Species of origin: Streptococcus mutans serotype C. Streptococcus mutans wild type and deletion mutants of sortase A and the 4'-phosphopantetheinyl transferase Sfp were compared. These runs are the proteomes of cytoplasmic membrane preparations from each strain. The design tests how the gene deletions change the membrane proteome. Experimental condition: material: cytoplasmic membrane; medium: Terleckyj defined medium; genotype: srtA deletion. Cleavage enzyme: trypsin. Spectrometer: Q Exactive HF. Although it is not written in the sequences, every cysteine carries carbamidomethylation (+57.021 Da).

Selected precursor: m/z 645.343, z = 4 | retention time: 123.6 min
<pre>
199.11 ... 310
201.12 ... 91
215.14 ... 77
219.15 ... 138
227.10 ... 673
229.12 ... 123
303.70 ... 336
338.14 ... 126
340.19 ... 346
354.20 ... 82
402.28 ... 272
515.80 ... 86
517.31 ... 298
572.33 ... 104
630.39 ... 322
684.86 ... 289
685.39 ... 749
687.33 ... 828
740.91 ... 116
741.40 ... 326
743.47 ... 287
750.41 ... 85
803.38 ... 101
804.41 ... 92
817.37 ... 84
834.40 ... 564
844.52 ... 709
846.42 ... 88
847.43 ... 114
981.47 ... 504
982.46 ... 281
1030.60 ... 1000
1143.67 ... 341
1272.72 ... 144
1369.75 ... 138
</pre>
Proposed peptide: KLDTNDFFVEPEIWTLLDKVR (confidence 99%)
PTMs: none | Calculated mass: 2577.3479 Da | Share of listed intensity explained: 81% | Backbone bonds with an ion: 12 of 20 | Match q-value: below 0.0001 | Protein: Sucrose phosphorylase (gtfA, P10249) | Location: 201-221 | Taxon: Streptococcus mutans | Precursor neutral mass: 2577.343 Da
Explained peaks: y3 at 402.28, y4 at 517.31, y5 at 630.39, y6 at 743.47, y7 at 844.52, y8 at 1030.60, y8^2+ at 515.80, y9 at 1143.67, y10 at 1272.72, y11^2+ at 685.39, b6 at 687.33, b7 at 834.40, b8 at 981.47, y12-H2O^2+ at 740.91, y12-NH3^2+ at 741.40, b3-NH3 at 340.19, b7-NH3 at 817.37, internal EP-CO at 199.11, internal LD-CO at 201.12, internal TL at 215.14, internal EP at 227.10, internal LD at 229.12